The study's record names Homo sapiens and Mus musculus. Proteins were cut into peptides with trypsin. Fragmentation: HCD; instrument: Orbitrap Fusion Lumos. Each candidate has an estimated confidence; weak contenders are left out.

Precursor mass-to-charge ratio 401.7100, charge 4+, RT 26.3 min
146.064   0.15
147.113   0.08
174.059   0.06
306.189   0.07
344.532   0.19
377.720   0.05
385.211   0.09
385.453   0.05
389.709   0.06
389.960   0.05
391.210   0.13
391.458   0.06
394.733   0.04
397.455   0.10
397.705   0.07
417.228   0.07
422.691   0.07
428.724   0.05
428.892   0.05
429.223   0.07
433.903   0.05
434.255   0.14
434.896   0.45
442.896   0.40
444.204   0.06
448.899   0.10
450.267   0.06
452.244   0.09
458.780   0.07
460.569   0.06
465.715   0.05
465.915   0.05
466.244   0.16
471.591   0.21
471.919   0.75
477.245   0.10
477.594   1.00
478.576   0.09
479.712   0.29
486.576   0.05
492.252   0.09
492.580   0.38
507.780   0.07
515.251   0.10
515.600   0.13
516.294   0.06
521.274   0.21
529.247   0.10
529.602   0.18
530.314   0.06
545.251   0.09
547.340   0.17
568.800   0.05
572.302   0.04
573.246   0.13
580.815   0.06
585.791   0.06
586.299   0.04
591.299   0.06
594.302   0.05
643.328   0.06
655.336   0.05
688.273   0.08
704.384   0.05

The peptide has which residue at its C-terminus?
Residue: lysine (K).

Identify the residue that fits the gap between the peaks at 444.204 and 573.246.
The residue mass of glutamate (E) is 129.043, which matches the gap of 129.042.

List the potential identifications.
(+42.01)-MNREDRNVLRMK
Probability: 0.99

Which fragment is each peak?
a1 146.064
y1 147.113
b1 174.059
y7(3+) 306.189
y8(3+) 344.532
prec-17(4+) 397.455
prec-17(4+) isotope 397.705
y3-17 417.228
b6(2+) 422.691
y3 434.255
b10(3+) 442.896
b3 444.204
y7-17(2+) 450.267
y7(2+) 458.780
y11(3+) 477.594
b7(2+) 479.712
b11(3+) 486.576
y8-17(2+) 507.780
y8(2+) 516.294
b8(2+) 529.247
y4-17 530.314
a4 545.251
y4 547.340
y9-17(2+) 572.302
b4 573.246
y9(2+) 580.815
b9(2+) 585.791
b5 688.273

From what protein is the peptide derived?
AF4/FMR2 family member 4 (AFF4, Q9UHB7, Homo sapiens), residues 1 to 12; it is shared, with other genes numbering 1.

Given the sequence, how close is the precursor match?
The calculated m/z comes out at 401.7093, for an error of +1.6 ppm.